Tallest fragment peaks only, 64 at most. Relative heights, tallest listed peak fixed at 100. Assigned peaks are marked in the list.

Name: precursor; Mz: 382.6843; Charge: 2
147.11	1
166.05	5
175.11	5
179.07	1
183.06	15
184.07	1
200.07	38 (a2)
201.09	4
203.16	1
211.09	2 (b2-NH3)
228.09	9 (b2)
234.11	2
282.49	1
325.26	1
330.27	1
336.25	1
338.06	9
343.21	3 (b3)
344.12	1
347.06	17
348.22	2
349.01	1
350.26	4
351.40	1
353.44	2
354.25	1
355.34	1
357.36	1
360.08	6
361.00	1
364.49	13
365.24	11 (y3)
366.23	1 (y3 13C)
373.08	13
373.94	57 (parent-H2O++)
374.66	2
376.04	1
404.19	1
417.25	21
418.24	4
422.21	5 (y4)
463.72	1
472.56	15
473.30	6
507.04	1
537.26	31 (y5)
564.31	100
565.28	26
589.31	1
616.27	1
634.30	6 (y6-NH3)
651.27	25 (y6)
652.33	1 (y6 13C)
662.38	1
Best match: INDGMSK
Chance of being right: 99%
Modifications: none; Molecular formula: C30H53N9O12S; Monoisotopic mass: 763.3534 Da; Precursor error: +0.8 ppm; Backbone bonds with an ion: 4 of 6; Neutral mass: 763.354 Da

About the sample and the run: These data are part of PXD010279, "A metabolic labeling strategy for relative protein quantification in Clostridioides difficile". The sample analysed here came from Clostridioides difficile 630. Sample conditions: strain: 630Δerm; material: cells; extract: cytosolic protein fraction; medium: brain heart infusion (BHI) complex medium; time: late exponential phase; internal standard: 15N-labelled cells grown on 15N-CDCM. Proteins were digested with trypsin. MS2 spectra: CID, acquired on LTQ Orbitrap Velos. Low-resolution MS/MS; allow 0.5 m/z on fragment masses.